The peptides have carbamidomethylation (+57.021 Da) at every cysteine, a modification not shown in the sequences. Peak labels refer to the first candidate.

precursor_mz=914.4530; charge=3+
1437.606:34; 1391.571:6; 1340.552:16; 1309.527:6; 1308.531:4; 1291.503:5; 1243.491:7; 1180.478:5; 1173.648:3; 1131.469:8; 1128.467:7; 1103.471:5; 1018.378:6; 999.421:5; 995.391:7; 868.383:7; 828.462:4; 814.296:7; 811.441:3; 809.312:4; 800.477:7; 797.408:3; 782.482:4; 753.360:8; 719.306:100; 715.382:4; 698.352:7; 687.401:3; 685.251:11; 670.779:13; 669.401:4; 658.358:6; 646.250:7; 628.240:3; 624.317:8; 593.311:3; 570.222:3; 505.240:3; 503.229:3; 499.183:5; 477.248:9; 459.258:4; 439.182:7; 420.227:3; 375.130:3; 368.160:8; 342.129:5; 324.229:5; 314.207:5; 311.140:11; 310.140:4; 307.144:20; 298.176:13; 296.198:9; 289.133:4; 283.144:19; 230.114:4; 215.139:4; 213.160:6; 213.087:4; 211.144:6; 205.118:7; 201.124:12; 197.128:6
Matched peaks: y12^2+ at 719.306, y12 at 1437.606, y2 at 307.144, y11 at 1340.552, y11^2+ at 670.779, internal PPDEMD at 685.251, b3-H2O at 296.198, y4 at 477.248, y6 at 753.360, y5 at 624.317, y9 at 1128.467, y10 at 1243.491, internal PPDE at 439.182, y7 at 868.383, b2 at 213.160, internal LT-H2O at 197.128, internal PLIGNY at 658.358, internal PL at 211.144, y8 at 999.421, b3 at 314.207, internal PLI at 324.229, internal PDE at 342.129, internal PPD at 310.140, internal PD at 213.087, b4-H2O at 459.258, b7-H2O at 782.482, internal LT at 215.139, y2-H2O at 289.133, b6-H2O at 669.401, b6 at 687.401, internal PPDEM at 570.222, y3 at 420.227
Shortlist:
#1 VLTYPLIGNYGIPPDEMDEFGLCK	fairly high
Modifications: only the fixed ones | Monoisotopic mass: 2740.3128 Da | Mass error: +8.9 ppm | Explained intensity: 63% | Bond coverage: 14 of 23 | Taxon: Homo sapiens | Measured neutral mass: 2740.337 Da | Order taken from the database: V1-L2, Y4-L6, I7-I12, C23-K24

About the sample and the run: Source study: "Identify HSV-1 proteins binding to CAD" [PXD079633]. The biological material was derived from Homo sapiens. Anti-Flag or IgG agarose pull-down from HSV-1-infected HEK293T expressing Flag-CAD; on-bead DTT/IAA reduction-alkylation, trypsin digestion, C18 desalting; C18 PepMap nanoLC, Q Exactive positive mode, top-14 DDA; Proteome Discoverer SEQUEST with Minora label-free quantification. Experimental condition: strain: HEK293T; material: cell lysate; genotype: overexpression of Flag-tagged CAD; treatment: HSV-1 infection. Proteins were cut into peptides with trypsin. Instrument and fragmentation method: Q Exactive, HCD.